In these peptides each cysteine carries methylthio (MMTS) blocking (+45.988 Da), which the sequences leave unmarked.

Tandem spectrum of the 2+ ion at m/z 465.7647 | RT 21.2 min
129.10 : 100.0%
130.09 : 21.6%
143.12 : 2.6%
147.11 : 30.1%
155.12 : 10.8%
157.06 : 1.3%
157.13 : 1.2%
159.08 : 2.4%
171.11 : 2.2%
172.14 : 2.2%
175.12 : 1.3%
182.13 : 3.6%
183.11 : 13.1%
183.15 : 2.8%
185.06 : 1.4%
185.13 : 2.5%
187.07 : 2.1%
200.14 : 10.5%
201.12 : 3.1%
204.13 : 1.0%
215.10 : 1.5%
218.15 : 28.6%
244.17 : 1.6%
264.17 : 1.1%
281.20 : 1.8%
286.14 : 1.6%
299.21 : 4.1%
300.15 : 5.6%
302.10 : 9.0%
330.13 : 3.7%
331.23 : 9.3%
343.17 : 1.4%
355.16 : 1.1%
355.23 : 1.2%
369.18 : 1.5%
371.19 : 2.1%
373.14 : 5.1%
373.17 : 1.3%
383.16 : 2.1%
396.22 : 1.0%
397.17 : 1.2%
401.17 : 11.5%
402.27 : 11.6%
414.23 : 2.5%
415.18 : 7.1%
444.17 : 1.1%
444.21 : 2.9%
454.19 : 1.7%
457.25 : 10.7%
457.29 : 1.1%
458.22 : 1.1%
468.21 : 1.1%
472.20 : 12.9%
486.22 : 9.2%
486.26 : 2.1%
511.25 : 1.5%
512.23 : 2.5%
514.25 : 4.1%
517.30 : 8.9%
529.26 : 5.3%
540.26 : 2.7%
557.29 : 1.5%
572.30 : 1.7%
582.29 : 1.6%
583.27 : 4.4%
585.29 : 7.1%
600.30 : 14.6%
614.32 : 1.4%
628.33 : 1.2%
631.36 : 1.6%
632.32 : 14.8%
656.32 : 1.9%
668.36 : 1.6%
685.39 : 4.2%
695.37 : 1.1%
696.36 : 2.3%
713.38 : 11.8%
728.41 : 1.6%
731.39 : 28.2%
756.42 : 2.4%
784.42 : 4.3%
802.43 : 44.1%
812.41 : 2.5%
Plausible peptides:
  KAVDDALAK | very strong
Modified residues: none
Calculated monoisotopic mass: 929.5182 Da
Bonds covered: 8 of 8
Protein: Pyruvate dehydrogenase E1 component subunit alpha (AXG93_2556s1140, A0A176VEE8)
Neutral mass: 929.515 Da
Fragment ions:
129.10  y1-H2O
130.09  y1-NH3
143.12  internal AV-CO
147.11  y1
157.13  internal AL-CO
159.08  internal DA-CO
171.11  internal AV
172.14  a2
182.13  b2-H2O
183.11  b2-NH3
185.13  internal AL
187.07  internal DA
200.14  b2
201.12  y2-NH3
215.10  internal VD
218.15  y2
281.20  b3-H2O
286.14  internal AVD
299.21  b3
300.15  internal DAL
302.10  internal DDA
330.13  internal VDD
331.23  y3
371.19  internal DALA
396.22  b4-H2O
401.17  internal AVDD
402.27  y4
414.23  b4
415.18  internal DDAL
457.25  parent-NH3²⁺
511.25  b5-H2O
512.23  b5-NH3
517.30  y5
529.26  b5
572.30  a6
582.29  b6-H2O
583.27  b6-NH3
600.30  b6
614.32  y6-H2O
632.32  y6
685.39  a7
695.37  b7-H2O
696.36  b7-NH3
713.38  b7
731.39  y7
756.42  a8
784.42  b8
802.43  y8

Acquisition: The sample is from Marchantia polymorpha. The proteins had been digested by trypsin. Setup: Orbitrap Exploris 480, HCD.